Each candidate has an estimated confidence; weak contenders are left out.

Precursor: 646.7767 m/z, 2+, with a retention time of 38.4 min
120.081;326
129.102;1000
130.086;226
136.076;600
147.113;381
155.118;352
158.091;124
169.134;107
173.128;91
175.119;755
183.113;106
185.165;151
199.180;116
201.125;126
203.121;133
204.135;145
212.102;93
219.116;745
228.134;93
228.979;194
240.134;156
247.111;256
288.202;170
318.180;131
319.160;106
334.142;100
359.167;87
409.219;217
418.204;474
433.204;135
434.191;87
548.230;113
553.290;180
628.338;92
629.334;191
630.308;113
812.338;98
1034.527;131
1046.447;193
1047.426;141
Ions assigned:
- y1 +K, 147.113
- y2 +G, 204.135
- y3 +N, 318.180
- y4 +D, 433.204
- y5 +D, 548.230
- y7 +TY, 812.338
- y9 +SF, 1046.447
- b2 +M(+15.99)V, 247.111
- b3 +S, 334.142
- y1-H2O, 129.102
- y1-NH3, 130.086
- b2-CH4SO, 183.113
- a2, 219.116
- immonium F, 120.081
- immonium Y, 136.076
Assignment: M(+15.99)VSFTYDDNGK
Confidence in the match: 99%
Mods: oxidation on M1; Chemical formula: C55H81N13O21S; Error: -0.2 ppm; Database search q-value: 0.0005; Order taken from the database: M1-V2, T5-Y6

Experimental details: Recorded for this sample: organism: Metallosphaera javensis and Candidatus Micrarchaeota ARM-1; material: whole cells; treatment: co-culture with symbiont ARM-1. Proteins were digested with trypsin. Instrument = Orbitrap Exploris 480; fragmentation = HCD.